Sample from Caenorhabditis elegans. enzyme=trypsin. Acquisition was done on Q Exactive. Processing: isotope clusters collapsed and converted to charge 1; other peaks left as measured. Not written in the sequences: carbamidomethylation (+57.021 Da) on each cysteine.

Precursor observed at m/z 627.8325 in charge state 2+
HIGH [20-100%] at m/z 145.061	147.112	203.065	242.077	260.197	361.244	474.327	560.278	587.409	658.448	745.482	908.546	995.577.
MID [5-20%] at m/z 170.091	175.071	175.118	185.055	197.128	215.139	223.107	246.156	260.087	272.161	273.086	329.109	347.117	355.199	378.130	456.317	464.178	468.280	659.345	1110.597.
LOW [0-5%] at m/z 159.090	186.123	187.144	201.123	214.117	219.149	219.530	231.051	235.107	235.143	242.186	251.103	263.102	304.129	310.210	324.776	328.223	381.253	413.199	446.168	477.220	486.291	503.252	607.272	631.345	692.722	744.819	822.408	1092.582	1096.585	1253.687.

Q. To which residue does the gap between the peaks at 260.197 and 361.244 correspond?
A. The interval measures 101.047 and matches threonine (T), residue mass 101.048.

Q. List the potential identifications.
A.
1. GSDSYSAILTIK - 99%

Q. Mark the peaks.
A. 145.06 b2; 147.11 y1; 175.07 int SD-CO; 185.06 int SD-H2O; 187.14 int LT-CO; 197.13 int LT-H2O; 203.07 int SD; 215.14 int LT; 223.11 int SY-CO; 242.08 b3-H2O; 242.19 y2-H2O; 251.10 int SY; 260.09 b3; 260.20 y2; 272.16 int SAI; 310.21 int ILT-H2O; 328.22 int ILT; 329.11 b4-H2O; 347.12 b4; 361.24 y3; 456.32 y4-H2O; 474.33 y4; 587.41 y5; 658.45 y6; 745.48 y7; 908.55 y8; 995.58 y9; 1092.58 y10-H2O; 1110.60 y10

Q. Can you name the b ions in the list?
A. b2, b3 and b4.

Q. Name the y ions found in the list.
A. y1, y2, y3, y4, y5, y6, y7, y8, y9 and y10.

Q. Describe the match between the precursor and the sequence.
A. The error is +0.1 ppm relative to the theoretical m/z of 627.8324.

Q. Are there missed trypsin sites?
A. Missed cleavages: none.